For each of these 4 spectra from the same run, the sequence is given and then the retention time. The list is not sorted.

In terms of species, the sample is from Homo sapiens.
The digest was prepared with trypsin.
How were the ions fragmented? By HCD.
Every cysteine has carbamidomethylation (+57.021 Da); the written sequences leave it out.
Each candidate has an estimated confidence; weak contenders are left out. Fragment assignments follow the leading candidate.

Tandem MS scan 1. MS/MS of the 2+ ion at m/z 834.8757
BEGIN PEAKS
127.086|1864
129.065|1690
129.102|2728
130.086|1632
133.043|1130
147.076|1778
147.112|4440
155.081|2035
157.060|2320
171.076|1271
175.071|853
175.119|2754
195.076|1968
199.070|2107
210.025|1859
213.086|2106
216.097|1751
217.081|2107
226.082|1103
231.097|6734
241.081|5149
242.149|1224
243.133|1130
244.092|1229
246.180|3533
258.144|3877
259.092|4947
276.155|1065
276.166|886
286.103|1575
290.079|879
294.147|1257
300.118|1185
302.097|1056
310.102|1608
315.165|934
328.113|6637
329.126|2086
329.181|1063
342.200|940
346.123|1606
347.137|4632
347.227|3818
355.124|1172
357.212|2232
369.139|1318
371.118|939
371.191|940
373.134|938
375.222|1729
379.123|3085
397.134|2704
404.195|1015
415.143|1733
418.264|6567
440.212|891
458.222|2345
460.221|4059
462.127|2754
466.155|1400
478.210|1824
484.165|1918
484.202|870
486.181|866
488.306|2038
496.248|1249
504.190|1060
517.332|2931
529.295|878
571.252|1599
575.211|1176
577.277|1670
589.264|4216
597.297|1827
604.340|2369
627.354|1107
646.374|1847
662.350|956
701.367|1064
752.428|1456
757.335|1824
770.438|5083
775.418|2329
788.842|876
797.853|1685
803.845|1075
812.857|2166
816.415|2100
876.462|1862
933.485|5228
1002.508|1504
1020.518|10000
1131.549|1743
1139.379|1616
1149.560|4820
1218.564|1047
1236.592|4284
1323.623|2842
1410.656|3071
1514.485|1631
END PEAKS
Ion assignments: {"147.112": "y1 +K", "246.180": "y2 +V", "347.227": "y3 +T", "418.264": "y4 +A", "517.332": "y5 +V", "646.374": "y6 +E", "775.418": "y7 +E", "876.462": "y8 +T", "933.485": "y9 +G", "1020.518": "y10 +S", "1149.560": "y11 +E", "1236.592": "y12 +S", "1323.623": "y13 +S", "1410.656": "y14 +S", "259.092": "b2 +EE", "346.123": "b3 +S", "129.102": "y1-H2O", "130.086": "y1-NH3", "1002.508": "y10-H2O", "1131.549": "y11-H2O", "241.081": "b2-H2O", "328.113": "b3-H2O", "415.143": "b4-H2O", "231.097": "a2", "147.076": "int. SS-CO", "157.060": "int. SS-H2O", "175.071": "int. SS", "199.070": "int. ES-H2O", "217.081": "int. ES"}
Match: EESSSESGTEEVATVK (prob. 99%)
Recorded at 30.3 min

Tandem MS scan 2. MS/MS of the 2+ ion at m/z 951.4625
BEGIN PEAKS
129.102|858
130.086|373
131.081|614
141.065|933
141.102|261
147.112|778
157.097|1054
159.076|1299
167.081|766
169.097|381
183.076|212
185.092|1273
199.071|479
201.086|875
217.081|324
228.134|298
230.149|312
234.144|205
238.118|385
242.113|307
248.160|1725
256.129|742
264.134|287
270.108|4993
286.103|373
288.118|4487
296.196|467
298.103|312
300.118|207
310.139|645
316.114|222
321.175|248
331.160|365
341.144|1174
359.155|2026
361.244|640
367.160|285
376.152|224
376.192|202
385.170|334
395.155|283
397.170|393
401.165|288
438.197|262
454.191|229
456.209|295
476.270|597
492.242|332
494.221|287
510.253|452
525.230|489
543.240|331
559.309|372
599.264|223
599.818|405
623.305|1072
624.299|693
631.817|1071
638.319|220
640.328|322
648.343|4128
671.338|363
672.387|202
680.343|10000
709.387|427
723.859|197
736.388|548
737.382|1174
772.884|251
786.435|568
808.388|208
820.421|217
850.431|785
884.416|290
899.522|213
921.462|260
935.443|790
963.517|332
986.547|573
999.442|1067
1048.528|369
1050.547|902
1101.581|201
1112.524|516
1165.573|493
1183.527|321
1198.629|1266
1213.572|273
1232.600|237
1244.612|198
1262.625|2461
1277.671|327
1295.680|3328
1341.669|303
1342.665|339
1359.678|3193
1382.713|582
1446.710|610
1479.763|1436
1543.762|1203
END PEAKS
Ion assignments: {"147.112": "y1 +K", "248.160": "y2 +T", "361.244": "y3 +I", "476.270": "y4 +D", "623.305": "y5 +M(ox)", "736.388": "y6 +I", "850.431": "y7 +N", "963.517": "y8 +L", "1050.547": "y9 +S", "1165.573": "y10 +D", "1262.625": "y11 +P", "631.817": "y11 2+", "1359.678": "y12 +P", "680.343": "y12 2+", "1446.710": "y13 +S", "723.859": "y13 2+", "1543.762": "y14 +P", "159.076": "b2 +AS", "288.118": "b3 +E", "359.155": "b4 +A", "456.209": "b5 +P", "543.240": "b6 +S", "129.102": "y1-H2O", "130.086": "y1-NH3", "230.149": "y2-H2O", "559.309": "y5-CH4SO", "672.387": "y6-CH4SO", "786.435": "y7-CH4SO", "899.522": "y8-CH4SO", "986.547": "y9-CH4SO", "1101.581": "y10-CH4SO", "1198.629": "y11-CH4SO", "1244.612": "y11-H2O", "599.818": "y11-CH4SO 2+", "1295.680": "y12-CH4SO", "1341.669": "y12-H2O", "648.343": "y12-CH4SO 2+", "671.338": "y12-H2O 2+", "1382.713": "y13-CH4SO", "1479.763": "y14-CH4SO", "141.065": "b2-H2O", "270.108": "b3-H2O", "341.144": "b4-H2O", "438.197": "b5-H2O", "525.230": "b6-H2O", "131.081": "a2", "331.160": "a4", "141.102": "int. AP-CO", "157.097": "int. PS-CO", "167.081": "int. PS-H2O", "169.097": "int. AP", "183.076": "int. EA-H2O", "185.092": "int. PS", "199.071": "int. SE-H2O", "201.086": "int. EA", "217.081": "int. SE", "228.134": "int. LN", "238.118": "int. APS-H2O", "256.129": "int. APS", "300.118": "int. PDS", "310.139": "int. PPD", "376.152": "int. IM(ox)D", "385.170": "int. SEAP", "397.170": "int. SPPD", "494.221": "int. PSPPD", "510.253": "int. PPDSL", "624.299": "int. PPDSLN", "640.328": "int. PDSLNI", "1342.665": "y12-H2O iso1"}
Match: ASEAPSPPDSLNIM(ox)DITK (prob. 99%)
Recorded at 62.7 min

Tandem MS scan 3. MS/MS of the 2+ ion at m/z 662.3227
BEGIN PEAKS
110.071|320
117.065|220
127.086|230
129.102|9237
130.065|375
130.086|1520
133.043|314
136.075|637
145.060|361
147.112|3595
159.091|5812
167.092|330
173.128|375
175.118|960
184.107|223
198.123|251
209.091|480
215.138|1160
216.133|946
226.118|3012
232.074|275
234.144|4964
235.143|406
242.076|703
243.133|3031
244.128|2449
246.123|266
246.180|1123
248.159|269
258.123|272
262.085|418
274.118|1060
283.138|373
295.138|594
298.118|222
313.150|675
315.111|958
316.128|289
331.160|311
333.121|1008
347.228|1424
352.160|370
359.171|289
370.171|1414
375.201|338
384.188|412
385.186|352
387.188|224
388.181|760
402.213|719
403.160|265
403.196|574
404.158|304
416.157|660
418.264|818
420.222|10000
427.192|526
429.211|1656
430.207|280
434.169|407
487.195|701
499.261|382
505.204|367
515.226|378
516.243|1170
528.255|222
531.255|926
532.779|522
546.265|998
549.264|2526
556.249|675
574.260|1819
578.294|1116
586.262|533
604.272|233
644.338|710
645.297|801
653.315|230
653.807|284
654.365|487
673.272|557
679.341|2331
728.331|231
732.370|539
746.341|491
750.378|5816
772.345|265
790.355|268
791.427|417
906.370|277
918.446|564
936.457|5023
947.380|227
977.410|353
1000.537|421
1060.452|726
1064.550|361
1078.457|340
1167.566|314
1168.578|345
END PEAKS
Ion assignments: {"147.112": "y1 +K", "246.180": "y2 +V", "347.228": "y3 +T", "418.264": "y4 +A", "578.294": "y5 +C", "679.341": "y6 +T", "750.378": "y7 +A", "936.457": "y8 +W", "1064.550": "y9 +K", "532.779": "y9 2+", "145.060": "b2 +GS", "388.181": "b4 +DK", "574.260": "b5 +W", "645.297": "b6 +A", "746.341": "b7 +T", "906.370": "b8 +C", "977.410": "b9 +A", "1078.457": "b10 +T", "129.102": "y1-H2O", "130.086": "y1-NH3", "732.370": "y7-H2O", "918.446": "y8-H2O", "242.076": "b3-H2O", "370.171": "b4-H2O", "556.249": "b5-H2O", "728.331": "b7-H2O", "1060.452": "b10-H2O", "117.065": "a2", "546.265": "a5", "653.315": "precursor-H2O 2+", "653.807": "precursor-NH3 2+", "313.150": "int. SDK-H2O", "315.111": "int. ATC-H2O", "331.160": "int. SDK", "333.121": "int. ATC", "359.171": "int. WAT", "404.158": "int. ATCA", "430.207": "int. DKW", "434.169": "int. TCAT", "133.043": "immonium C(cam)", "159.091": "immonium W"}
Match: GSDKWATCATVK (prob. 99%)
Recorded at 31.8 min

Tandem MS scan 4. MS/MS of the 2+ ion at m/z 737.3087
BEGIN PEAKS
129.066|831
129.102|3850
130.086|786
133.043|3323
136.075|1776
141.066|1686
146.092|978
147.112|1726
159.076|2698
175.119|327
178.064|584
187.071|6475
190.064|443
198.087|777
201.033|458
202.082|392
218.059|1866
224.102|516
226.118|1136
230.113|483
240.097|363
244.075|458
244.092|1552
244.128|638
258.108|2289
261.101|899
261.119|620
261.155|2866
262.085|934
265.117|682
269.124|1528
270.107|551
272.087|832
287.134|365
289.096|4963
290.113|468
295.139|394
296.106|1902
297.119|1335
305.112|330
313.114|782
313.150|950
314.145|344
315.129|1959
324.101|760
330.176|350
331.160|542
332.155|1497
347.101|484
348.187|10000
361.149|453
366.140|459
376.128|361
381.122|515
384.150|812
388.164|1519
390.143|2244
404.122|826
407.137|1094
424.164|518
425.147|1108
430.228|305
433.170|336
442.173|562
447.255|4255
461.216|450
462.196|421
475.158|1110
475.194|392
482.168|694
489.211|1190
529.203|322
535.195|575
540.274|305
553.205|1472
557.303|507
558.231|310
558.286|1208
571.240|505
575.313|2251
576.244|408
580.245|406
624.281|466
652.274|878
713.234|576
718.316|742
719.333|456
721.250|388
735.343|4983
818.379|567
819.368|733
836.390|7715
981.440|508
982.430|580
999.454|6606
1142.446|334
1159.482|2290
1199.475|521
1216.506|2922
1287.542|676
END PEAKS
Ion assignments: {"147.112": "y1 +K", "261.155": "y2 +N", "348.187": "y3 +S", "447.255": "y4 +V", "575.313": "y5 +Q", "735.343": "y6 +C", "836.390": "y7 +T", "999.454": "y8 +Y", "1159.482": "y9 +C", "580.245": "y9 2+", "1216.506": "y10 +G", "1287.542": "y11 +A", "187.071": "b2 +AD", "258.108": "b3 +A", "315.129": "b4 +G", "475.158": "b5 +C", "129.102": "y1-H2O", "130.086": "y1-NH3", "244.128": "y2-NH3", "330.176": "y3-H2O", "331.160": "y3-NH3", "430.228": "y4-NH3", "557.303": "y5-H2O", "558.286": "y5-NH3", "718.316": "y6-NH3", "818.379": "y7-H2O", "819.368": "y7-NH3", "981.440": "y8-H2O", "982.430": "y8-NH3", "571.240": "y9-H2O 2+", "1199.475": "y10-NH3", "240.097": "b3-H2O", "297.119": "b4-H2O", "159.076": "a2", "230.113": "a3", "287.134": "a4", "129.066": "int. AG", "190.064": "int. GC-CO", "202.082": "int. SN", "218.059": "int. GC", "244.075": "int. TC-H2O", "244.092": "int. DAG", "261.101": "int. CQ-CO", "262.085": "int. TC", "265.117": "int. YT", "289.096": "int. CQ", "296.106": "int. CY-CO", "324.101": "int. CY", "381.122": "int. GCY", "388.164": "int. CQV", "390.143": "int. TCQ", "404.122": "int. DAGC", "407.137": "int. CYT-H2O", "425.147": "int. CYT", "475.194": "int. CQVS", "482.168": "int. GCYT", "489.211": "int. TCQV", "553.205": "int. YTCQ", "133.043": "immonium C(cam)", "136.075": "immonium Y"}
Match: ADAGCYTCQVSNK (prob. 99%)
Recorded at 29.2 min